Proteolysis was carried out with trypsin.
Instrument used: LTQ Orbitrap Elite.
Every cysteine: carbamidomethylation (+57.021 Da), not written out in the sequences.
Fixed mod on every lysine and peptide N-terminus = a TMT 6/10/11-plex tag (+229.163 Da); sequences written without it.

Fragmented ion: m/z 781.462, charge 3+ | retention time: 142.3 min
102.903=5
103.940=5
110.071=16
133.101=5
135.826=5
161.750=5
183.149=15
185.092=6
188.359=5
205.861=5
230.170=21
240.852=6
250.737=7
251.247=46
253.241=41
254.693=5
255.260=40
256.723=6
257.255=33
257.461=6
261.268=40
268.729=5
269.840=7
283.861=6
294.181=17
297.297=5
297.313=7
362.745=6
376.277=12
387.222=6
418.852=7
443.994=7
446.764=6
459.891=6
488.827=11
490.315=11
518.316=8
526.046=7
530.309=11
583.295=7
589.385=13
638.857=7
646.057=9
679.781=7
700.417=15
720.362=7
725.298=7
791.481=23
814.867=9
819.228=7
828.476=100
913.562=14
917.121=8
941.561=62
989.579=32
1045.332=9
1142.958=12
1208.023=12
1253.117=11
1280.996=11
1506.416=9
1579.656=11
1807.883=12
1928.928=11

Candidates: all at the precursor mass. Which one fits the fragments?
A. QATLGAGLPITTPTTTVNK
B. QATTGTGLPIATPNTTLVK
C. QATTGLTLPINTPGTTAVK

Answer A: QATLGAGLPITTPTTTVNK.

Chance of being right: 99%
Peak labels:
* 230.170 = intact tag
* 376.277 = y1
* 446.764 = y6++
* 490.315 = y2
* 530.309 = b3
* 589.385 = y3
* 700.417 = b5
* 791.481 = y5
* 828.476 = b7
* 913.562 = a8
* 941.561 = b8
* 989.579 = y7